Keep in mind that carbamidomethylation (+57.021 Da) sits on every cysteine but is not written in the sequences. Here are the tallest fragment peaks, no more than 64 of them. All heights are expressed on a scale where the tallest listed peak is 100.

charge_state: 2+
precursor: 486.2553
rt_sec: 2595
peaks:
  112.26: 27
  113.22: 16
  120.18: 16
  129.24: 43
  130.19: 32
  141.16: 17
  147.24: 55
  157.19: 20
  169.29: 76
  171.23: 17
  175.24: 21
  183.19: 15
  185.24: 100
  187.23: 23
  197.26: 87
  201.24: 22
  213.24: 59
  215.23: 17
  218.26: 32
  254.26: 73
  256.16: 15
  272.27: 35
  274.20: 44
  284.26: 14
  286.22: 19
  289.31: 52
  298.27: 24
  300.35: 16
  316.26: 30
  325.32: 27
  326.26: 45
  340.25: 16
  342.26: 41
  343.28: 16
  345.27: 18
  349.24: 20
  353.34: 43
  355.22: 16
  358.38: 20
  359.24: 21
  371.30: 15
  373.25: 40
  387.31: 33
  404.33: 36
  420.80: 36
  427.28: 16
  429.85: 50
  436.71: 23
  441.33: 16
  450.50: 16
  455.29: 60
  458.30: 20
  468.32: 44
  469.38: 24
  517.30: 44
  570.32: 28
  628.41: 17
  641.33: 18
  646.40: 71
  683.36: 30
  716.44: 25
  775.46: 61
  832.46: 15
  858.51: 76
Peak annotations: 147.24 -> y1 +K; 218.26 -> y2 +A; 289.31 -> y3 +A; 404.33 -> y4 +D; 517.30 -> y5 +L; 646.40 -> y6 +E; 775.46 -> y7 +E; 832.46 -> y8 +G; 197.26 -> b2 +(+26)-LG; 326.26 -> b3 +E; 455.29 -> b4 +E; 683.36 -> b6 +LD; 129.24 -> y1-H2O; 201.24 -> y2-NH3; 628.41 -> y6-H2O; 112.26 -> a1; 169.29 -> a2; 298.27 -> a3; 427.28 -> a4
Assignment: (+26)-LGEELDAAK
Posterior probability: 0.85
Monoisotopic mass: 970.4971 Da | Bond coverage: 8 of 8 | Measured neutral mass: 970.496 Da | Residues the ladder does not order: none

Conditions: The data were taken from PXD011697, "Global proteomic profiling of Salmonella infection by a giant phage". Sample conditions: organism: Salmonella enterica serovar Typhimurium; material: cells; medium: M9CA medium with glucose. The proteins were cleaved with trypsin. Measured on Orbitrap Fusion Lumos. Low-resolution MS/MS; allow 0.5 m/z on fragment masses.